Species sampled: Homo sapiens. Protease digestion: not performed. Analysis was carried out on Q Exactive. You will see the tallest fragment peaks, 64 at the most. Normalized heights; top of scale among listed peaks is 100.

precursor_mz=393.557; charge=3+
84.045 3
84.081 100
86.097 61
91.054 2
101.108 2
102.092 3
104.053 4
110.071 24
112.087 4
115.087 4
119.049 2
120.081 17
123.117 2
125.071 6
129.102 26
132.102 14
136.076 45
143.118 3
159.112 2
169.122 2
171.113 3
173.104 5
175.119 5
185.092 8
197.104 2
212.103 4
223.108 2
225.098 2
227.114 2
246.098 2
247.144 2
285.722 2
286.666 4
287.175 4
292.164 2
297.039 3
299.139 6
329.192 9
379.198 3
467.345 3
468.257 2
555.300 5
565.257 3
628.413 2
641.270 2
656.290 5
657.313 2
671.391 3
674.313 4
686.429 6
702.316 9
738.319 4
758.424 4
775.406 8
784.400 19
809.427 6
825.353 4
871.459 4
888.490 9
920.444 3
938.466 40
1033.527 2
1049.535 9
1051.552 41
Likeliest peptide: KYSPNCKLLI
Posterior probability: 75%
Observed mass: 1177.649 Da
Assigned peaks: 132.102 = y1, 292.164 = b2, 379.198 = b3, 1033.527 = y9-NH3, 101.108 = a1, 84.081 = K-NH3 immonium, 86.097 = L/I immonium, 136.076 = Y immonium